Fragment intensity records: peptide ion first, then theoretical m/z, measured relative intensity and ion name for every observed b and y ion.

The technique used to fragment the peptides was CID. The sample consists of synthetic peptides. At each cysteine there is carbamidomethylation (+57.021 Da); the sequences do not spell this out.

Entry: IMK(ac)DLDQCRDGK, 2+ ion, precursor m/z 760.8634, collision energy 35
245.132	60	b2+
319.161	40	y3+
379.691	20	b6++
415.237	460	b3+
439.693	20	y7++
443.721	40	b7++
475.262	110	y4+
496.235	70	y8++
530.264	340	b4+
553.748	30	y9++
601.786	30	b9++
635.293	569	y5+
638.801	999	y10++
643.348	210	b5+
659.300	40	b10++
687.811	120	b11++
704.321	609	y11++
763.352	50	y6+
878.378	549	y7+
886.434	80	b7+
991.463	819	y8+
1046.464	60	b8+
1106.490	749	y9+
1202.566	140	b9+
1276.595	270	y10+
1317.593	909	b10+
1374.614	130	b11+
1407.635	20	y11+

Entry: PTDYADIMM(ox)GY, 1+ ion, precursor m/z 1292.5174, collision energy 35
386.138	50	y3+
477.198	100	b4+
517.179	160	y4+
548.235	320	b5+
630.263	90	y5+
663.262	999	b6+
745.290	110	y6+
776.346	869	b7+
816.327	110	y7+
907.387	599	b8+
979.390	130	y8+
1054.422	440	b9+
1094.417	70	y9+
1111.443	549	b10+
1195.465	20	y10+

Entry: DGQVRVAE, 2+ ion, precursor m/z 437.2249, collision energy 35
148.060	490	y1+
173.056	80	b2+
219.098	340	y2+
301.114	390	b3+
318.166	170	y3+
328.180	50	b6++
351.201	270	y6++
363.698	549	b7++
379.711	200	y7++
400.183	370	b4+
474.267	829	y4+
556.284	280	b5+
573.336	879	y5+
655.352	440	b6+
701.394	40	y6+
726.389	999	b7+

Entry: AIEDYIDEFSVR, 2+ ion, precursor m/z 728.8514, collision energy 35
274.187	80	y2+
314.171	40	b3+
361.219	320	y3+
429.198	100	b4+
433.224	20	y7++
508.288	370	y4+
514.756	20	y8++
572.269	40	y9++
592.261	390	b5+
636.791	290	y10++
637.330	330	y5+
693.333	80	y11++
705.345	480	b6+
752.357	999	y6+
820.372	170	b7+
865.441	769	y7+
949.415	170	b8+
1028.505	280	y8+
1096.483	250	b9+
1143.532	350	y9+
1183.515	100	b10+
1272.574	370	y10+
1282.584	60	b11+

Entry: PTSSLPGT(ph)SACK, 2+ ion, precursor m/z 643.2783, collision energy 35
199.108	10	b2+
286.140	10	b3+
307.143	10	y2+
373.172	40	b4+
378.181	10	y3+
400.654	10	y7++
465.213	70	y4+
486.256	210	b5+
583.309	30	b6+
594.752	999	y11++
703.248	50	y6+
800.301	629	y7+
913.385	40	y8+
1000.417	30	y9+
1087.449	60	y10+
1188.497	10	y11+

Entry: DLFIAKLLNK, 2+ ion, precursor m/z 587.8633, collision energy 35
229.118	200	b2+
261.156	150	y2+
308.213	10	y5++
343.732	100	y6++
374.240	60	y3+
376.187	519	b3+
400.274	20	y7++
401.247	70	b7++
457.789	130	b8++
473.808	999	y8++
487.324	60	y4+
489.271	230	b4+
514.811	60	b9++
530.350	639	y9++
560.308	769	b5+
615.419	370	y5+
686.456	869	y6+
688.403	110	b6+
799.540	769	y7+
801.487	70	b7+
914.571	60	b8+
946.608	500	y8+
1028.614	490	b9+

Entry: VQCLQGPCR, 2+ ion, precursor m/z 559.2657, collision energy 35
175.119	20	y1+
228.134	220	b2+
388.165	170	b3+
432.202	170	y3+
445.702	90	y7++
489.224	649	y4+
501.249	200	b4+
509.731	100	y8++
617.282	280	y5+
629.308	270	b5+
686.329	90	b6+
730.366	230	y6+
890.397	999	y7+
943.412	60	b8+

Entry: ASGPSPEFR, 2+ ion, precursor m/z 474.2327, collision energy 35
159.076	30	b2+
175.119	20	y1+
274.645	10	y4++
318.161	30	y5++
322.187	80	y2+
366.687	380	y6++
395.198	999	y7++
400.183	40	b5+
438.714	180	y8++
451.230	10	y3+
548.283	290	y4+
626.278	30	b7+
635.315	70	y5+
732.367	120	y6+
773.346	10	b8+
789.389	200	y7+

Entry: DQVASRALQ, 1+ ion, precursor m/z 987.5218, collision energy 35
343.161	10	b3+
574.331	10	y5+
645.368	10	y6+
657.331	70	b6+
728.369	40	b7+
744.436	40	y7+
841.453	160	b8+
872.495	999	y8+

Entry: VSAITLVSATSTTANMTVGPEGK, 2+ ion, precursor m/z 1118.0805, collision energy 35
430.230	130	y4+
487.251	999	y5+
585.361	70	b6+
586.320	250	y6+
684.429	110	b7+
687.367	390	y7+
771.461	30	b8+
818.408	190	y8+
842.498	80	b9+
882.446	10	y18++
932.451	569	y9+
943.546	140	b10+
1003.488	470	y10+
1030.578	30	b11+
1068.546	10	y22++
1104.535	360	y11+
1205.583	430	y12+
1232.673	20	b13+
1292.615	410	y13+
1303.710	70	b14+
1393.663	430	y14+
1417.753	90	b15+
1464.700	180	y15+
1548.794	300	b16+
1551.732	340	y16+
1649.841	100	b17+
1650.800	170	y17+
1748.910	320	b18+
1763.884	10	y18+
1805.931	90	b19+
1864.932	20	y19+

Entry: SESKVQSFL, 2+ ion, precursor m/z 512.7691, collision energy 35
216.608	60	b4++
217.082	410	b2+
279.170	240	y2+
304.114	50	b3+
366.202	290	y3+
373.688	20	b7++
404.732	20	y7++
432.209	110	b4+
447.222	539	b8++
469.253	40	y8++
494.261	460	y4+
531.277	130	b5+
593.329	70	y5+
659.336	509	b6+
721.424	70	y6+
746.368	290	b7+
808.456	999	y7+
893.436	270	b8+

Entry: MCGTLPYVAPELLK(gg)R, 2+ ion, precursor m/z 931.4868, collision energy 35
417.257	20	y2+
450.148	20	b4+
470.782	10	y7++
530.341	20	y3+
563.232	80	b5+
643.425	40	y4+
650.375	60	y10++
706.917	40	y11++
757.440	10	y12++
772.468	10	y5+
785.951	50	y13++
823.348	30	b7+
844.431	20	b14++
865.967	40	y14++
869.520	390	y6+
922.416	80	b8+
940.557	330	y7+
993.453	60	b9+
1039.626	90	y8+
1202.689	30	y9+
1299.742	999	y10+
1412.826	50	y11+
1570.895	10	y13+
1687.855	20	b14+

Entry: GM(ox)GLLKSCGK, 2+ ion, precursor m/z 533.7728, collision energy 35
205.064	100	b2+
262.086	200	b3+
364.165	100	y3+
375.170	200	b4+
432.209	999	b8++
451.197	799	y4+
460.720	300	b9++
488.254	500	b5+
505.262	200	y9++
579.292	699	y5+
692.376	999	y6+
805.460	100	y7+
862.482	699	y8+
863.411	300	b8+
920.433	100	b9+

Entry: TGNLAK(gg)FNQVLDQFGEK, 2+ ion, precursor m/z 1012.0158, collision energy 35
333.177	80	y3+
386.203	40	b4+
457.241	120	b5+
468.245	10	y8++
480.245	300	y4+
480.749	40	b8++
532.275	50	y9++
544.778	60	b9++
589.296	30	y10++
594.312	20	b10++
608.304	290	y5+
650.854	30	b11++
662.830	70	y11++
699.378	290	b6+
708.367	90	b12++
723.331	500	y6+
772.397	60	b13++
783.899	160	y12++
819.418	220	y13++
836.415	509	y7+
845.931	50	b14++
846.447	330	b7+
874.442	100	b15++
875.960	320	y14++
932.981	120	y15++
935.483	360	y8+
938.963	140	b16++
960.490	400	b8+
961.492	160	y16++
1063.542	180	y9+
1088.548	150	b9+
1177.585	679	y10+
1187.617	230	b10+
1300.701	240	b11+
1324.653	999	y11+
1415.728	260	b12+
1543.786	110	b13+
1566.791	340	y12+
1637.828	120	y13+
1690.855	100	b14+
1876.919	20	b16+